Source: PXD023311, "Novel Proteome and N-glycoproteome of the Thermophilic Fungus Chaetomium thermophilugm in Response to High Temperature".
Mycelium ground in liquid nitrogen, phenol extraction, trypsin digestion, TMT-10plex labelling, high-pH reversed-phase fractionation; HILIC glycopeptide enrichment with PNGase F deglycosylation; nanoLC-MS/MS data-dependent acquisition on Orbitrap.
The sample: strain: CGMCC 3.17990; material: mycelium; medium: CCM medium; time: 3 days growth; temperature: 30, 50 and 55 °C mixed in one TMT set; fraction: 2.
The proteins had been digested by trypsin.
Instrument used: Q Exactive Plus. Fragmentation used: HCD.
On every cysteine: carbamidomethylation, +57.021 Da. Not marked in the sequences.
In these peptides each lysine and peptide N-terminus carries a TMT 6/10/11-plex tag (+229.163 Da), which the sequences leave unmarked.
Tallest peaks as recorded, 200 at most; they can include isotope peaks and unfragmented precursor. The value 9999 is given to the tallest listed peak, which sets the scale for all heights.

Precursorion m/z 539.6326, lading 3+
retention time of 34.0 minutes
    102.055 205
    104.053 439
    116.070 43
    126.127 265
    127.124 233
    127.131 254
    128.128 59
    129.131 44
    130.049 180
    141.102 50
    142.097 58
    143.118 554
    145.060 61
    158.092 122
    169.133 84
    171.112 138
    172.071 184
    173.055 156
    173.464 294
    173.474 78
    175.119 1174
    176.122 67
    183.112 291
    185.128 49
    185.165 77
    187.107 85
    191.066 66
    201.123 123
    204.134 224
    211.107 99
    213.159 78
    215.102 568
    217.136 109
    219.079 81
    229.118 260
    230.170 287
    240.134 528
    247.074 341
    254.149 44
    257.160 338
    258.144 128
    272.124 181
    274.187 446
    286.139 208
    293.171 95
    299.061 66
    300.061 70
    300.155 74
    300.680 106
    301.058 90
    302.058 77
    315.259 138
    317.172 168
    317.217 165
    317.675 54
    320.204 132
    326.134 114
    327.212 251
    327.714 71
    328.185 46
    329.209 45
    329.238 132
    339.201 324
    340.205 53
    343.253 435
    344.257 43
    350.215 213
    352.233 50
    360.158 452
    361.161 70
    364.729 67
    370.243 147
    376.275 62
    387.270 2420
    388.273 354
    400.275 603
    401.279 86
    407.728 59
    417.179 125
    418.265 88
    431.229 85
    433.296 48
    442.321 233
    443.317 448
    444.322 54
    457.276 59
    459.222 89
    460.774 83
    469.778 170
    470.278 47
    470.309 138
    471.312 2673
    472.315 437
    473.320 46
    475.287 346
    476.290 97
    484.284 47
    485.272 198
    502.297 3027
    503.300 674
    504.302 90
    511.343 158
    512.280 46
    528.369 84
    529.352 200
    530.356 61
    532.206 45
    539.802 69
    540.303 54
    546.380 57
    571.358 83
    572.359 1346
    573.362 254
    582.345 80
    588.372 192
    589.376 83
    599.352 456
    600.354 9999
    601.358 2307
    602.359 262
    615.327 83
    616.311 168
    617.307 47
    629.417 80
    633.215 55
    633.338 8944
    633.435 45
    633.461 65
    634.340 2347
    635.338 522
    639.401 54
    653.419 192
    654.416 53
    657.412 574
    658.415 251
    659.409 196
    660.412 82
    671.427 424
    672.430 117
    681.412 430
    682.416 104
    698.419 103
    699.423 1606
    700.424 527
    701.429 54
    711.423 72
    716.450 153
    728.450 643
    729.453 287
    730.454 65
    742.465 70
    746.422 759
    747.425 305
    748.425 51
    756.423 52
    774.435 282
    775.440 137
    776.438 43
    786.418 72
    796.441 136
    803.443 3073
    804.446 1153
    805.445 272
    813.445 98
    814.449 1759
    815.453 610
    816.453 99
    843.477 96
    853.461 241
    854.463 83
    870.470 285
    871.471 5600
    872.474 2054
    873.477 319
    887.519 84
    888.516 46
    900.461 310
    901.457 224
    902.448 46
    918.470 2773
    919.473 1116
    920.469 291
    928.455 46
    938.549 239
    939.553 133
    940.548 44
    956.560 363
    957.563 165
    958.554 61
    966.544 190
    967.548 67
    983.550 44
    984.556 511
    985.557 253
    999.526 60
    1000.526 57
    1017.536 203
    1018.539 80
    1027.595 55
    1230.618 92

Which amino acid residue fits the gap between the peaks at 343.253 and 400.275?
The gap amounts to 57.022; the matching residue is glycine (G) at residue mass 57.021.

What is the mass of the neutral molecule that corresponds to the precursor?
1615.876 Da = 3 × (m/z − 1.00728).

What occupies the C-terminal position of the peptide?
Residue: arginine (R).

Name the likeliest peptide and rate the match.
LGAEVDGIMDLVR, probability 99%

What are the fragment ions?
immonium E = 102.055, immonium M = 104.053, tag reporter = 126.127, tag reporter = 127.124, tag reporter = 127.131, tag reporter = 128.128, tag reporter = 129.131, GI-CO internal = 143.118, DG-CO internal = 145.060, y1-NH3 = 158.092, GI internal = 171.112, DG internal = 173.055, y1 = 175.119, y1 isotope = 176.122, LV-CO internal = 185.165, VD-CO internal = 187.107, EV-CO internal = 201.123, EV-H2O internal = 211.107, LV internal = 213.159, VD internal = 215.102, MD-CO internal = 219.079, EV internal = 229.118, whole tag = 230.170, MD internal = 247.074, y2-NH3 = 257.160, VDG internal = 272.124, y2 = 274.187, DGI internal = 286.139, AEV internal = 300.155, a1 = 315.259, y5++ = 317.172, y5++ isotope = 317.675, DLV internal = 328.185, b1 = 343.253, b1 isotope = 344.257, IMD internal = 360.158, IMD internal isotope = 361.161, y3-NH3 = 370.243, y3 = 387.270, y3 isotope = 388.273, b2 = 400.275, b2 isotope = 401.279, DGIM internal = 417.179, a3 = 443.317, a3 isotope = 444.322, b3 = 471.312, b3 isotope = 472.315, b3 2nd isotope = 473.320, y4-H2O = 484.284, y4-NH3 = 485.272, y4 = 502.297, y4 isotope = 503.300, y4 2nd isotope = 504.302, a4 = 572.359, a4 isotope = 573.362, b4-H2O = 582.345, b4 = 600.354, b4 isotope = 601.358, b4 2nd isotope = 602.359, y5-H2O = 615.327, y5-NH3 = 616.311, y5 = 633.338, y5 isotope = 634.340, y5 2nd isotope = 635.338, a5 = 671.427, a5 isotope = 672.430, b5-H2O = 681.412, b5-H2O isotope = 682.416, b5 = 699.423, b5 isotope = 700.424, b5 2nd isotope = 701.429, y6 = 746.422, y6 isotope = 747.425, y6 2nd isotope = 748.425, y7-NH3 = 786.418, b6-H2O = 796.441, y7 = 803.443, y7 isotope = 804.446, y7 2nd isotope = 805.445, b6 = 814.449, b6 isotope = 815.453, b6 2nd isotope = 816.453, a7 = 843.477, b7-H2O = 853.461, b7-H2O isotope = 854.463, b7 = 871.471, b7 isotope = 872.474, b7 2nd isotope = 873.477, y8-H2O = 900.461, y8-H2O isotope = 901.457, y8 = 918.470, y8 isotope = 919.473, y8 2nd isotope = 920.469, a8 = 956.560, a8 isotope = 957.563, b8-H2O = 966.544, b8-H2O isotope = 967.548, b8 = 984.556, b8 isotope = 985.557, y9-H2O = 999.526, y9-H2O isotope = 1000.526, y9 = 1017.536, y9 isotope = 1018.539, b10 = 1230.618

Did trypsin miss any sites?
Missed cleavages: none.

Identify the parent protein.
Indoleamine 2,3-dioxygenase-like protein (CTHT_0051700, G0SDG5, Chaetomium thermophilum), residues 444 to 456.

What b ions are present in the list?
b1, b2, b3, b4, b5, b6, b7, b8 and b10.

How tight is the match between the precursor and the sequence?
The calculated value is m/z 539.6342, and the resulting error is -2.9 ppm.